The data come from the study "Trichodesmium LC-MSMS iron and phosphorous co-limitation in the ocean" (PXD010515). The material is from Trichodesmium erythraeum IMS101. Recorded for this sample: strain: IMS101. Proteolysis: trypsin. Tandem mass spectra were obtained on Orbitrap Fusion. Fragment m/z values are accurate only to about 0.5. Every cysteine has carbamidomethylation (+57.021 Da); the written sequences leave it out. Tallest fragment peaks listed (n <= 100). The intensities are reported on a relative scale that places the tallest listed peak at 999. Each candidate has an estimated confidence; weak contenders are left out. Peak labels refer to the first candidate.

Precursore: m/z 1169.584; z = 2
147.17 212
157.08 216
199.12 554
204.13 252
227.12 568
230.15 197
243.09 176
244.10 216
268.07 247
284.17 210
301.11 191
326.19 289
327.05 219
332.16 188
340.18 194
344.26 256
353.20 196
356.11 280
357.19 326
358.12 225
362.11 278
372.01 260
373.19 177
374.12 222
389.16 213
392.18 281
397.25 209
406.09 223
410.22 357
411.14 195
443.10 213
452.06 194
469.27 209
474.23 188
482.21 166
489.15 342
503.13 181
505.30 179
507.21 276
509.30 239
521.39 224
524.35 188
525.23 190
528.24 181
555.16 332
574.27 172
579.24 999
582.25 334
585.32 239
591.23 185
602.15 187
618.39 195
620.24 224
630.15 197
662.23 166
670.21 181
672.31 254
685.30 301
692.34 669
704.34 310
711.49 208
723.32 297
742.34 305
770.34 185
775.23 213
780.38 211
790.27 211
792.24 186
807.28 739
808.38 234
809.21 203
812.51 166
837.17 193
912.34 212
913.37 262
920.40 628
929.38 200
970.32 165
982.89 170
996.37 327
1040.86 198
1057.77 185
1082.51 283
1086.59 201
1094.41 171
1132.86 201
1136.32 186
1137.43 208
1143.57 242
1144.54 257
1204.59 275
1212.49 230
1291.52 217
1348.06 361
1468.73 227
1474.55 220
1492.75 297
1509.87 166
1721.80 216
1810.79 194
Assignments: 147.17 = y1; 199.12 = a2; 204.13 = y2; 227.12 = b2; 356.11 = b3; 362.11 = y4; 579.24 = y6; 618.39 = b5; 692.34 = y7; 790.27 = y8-NH3; 807.28 = y8; 808.38 = y8 M+1; 920.40 = y9; 1204.59 = y12; 1291.52 = y13; 1492.75 = y15
Rank 1: LLEYVDLSNSANVLDLGCGTGK, 99%
Mods: only the fixed ones; Chemical formula: C100H164N26O36S; Matched intensity: 26%; Protein: Methyltransferase type 11 (Tery_0686, Q118F1); Location: 35-56; Species: Trichodesmium erythraeum; Order not fixed by the main ion series: Y4-V5, D6-L7, S8-N9, A11-V13, G17-C18, G19-T20